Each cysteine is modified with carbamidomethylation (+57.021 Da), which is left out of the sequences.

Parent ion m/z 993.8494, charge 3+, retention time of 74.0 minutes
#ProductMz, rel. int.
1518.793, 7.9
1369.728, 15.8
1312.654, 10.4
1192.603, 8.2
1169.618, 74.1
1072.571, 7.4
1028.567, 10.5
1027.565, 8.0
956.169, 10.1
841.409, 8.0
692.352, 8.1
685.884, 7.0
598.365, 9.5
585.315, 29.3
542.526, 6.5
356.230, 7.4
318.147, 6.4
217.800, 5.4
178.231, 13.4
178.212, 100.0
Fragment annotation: {"y8": 1072.57, "y9": 1169.62, "y9++": 585.32, "y11": 1369.73, "y22++": 1312.65, "b2": 356.23, "b3": 598.37, "b8": 1027.57}
Best hit: K[GG]LK[GG]AASEAPEEEVSLPWVHLAYQR
Reliability: 40%

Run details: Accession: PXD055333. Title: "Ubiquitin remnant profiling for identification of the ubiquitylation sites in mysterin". Sample species: Homo sapiens. The sample: strain: HEK293T; material: cells; genotype: mysterin RING finger and RZ finger mutant (H4014N/H4509A) overexpression; extract: K-ε-GG ubiquitin remnant peptide enrichment. Digestion of the proteins employed trypsin. MS instrument: Orbitrap Fusion Lumos | fragmentation: HCD.